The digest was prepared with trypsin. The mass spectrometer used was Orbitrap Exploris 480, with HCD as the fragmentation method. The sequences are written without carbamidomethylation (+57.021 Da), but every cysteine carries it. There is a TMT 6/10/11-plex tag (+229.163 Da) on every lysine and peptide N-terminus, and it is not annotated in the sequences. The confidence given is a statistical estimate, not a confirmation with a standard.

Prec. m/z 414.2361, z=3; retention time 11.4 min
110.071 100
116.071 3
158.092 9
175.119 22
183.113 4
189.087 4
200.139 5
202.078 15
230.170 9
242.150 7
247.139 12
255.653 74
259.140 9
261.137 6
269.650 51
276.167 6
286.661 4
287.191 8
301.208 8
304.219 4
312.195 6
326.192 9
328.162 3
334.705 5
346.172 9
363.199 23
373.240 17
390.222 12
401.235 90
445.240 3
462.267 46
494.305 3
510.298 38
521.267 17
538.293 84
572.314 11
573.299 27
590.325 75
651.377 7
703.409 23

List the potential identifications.
GNHLQVSTR, 99%

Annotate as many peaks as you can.
175.12 y1 | 276.17 y2 | 363.20 y3 | 462.27 y4 | 590.33 y5 | 703.41 y6 | 287.19 b1 | 401.24 b2 | 538.29 b3 | 269.65 b3^2+ | 651.38 b4 | 326.19 b4^2+ | 390.22 b5^2+ | 158.09 y1-17 | 259.14 y2-17 | 346.17 y3-17 | 445.24 y4-17 | 572.31 y5-18 | 573.30 y5-17 | 286.66 y5-18^2+ | 521.27 b3-17 | 261.14 b3-17^2+ | 373.24 a2 | 510.30 a3 | 189.09 internal ST | 242.15 internal LQ | 110.07 imm. H | 230.17 tag ion

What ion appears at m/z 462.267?
m/z 462.267, ion y4, the last 4 residues (VSTR), charge 1+.

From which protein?
Patatin (EG352_01690, A0AAD1DU90, Chryseobacterium indologenes), residues 591 to 599 (not unique: other genes encoding it, 1).

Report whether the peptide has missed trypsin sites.
The peptide contains none.

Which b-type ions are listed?
b1, b2, b3, b4 and b5.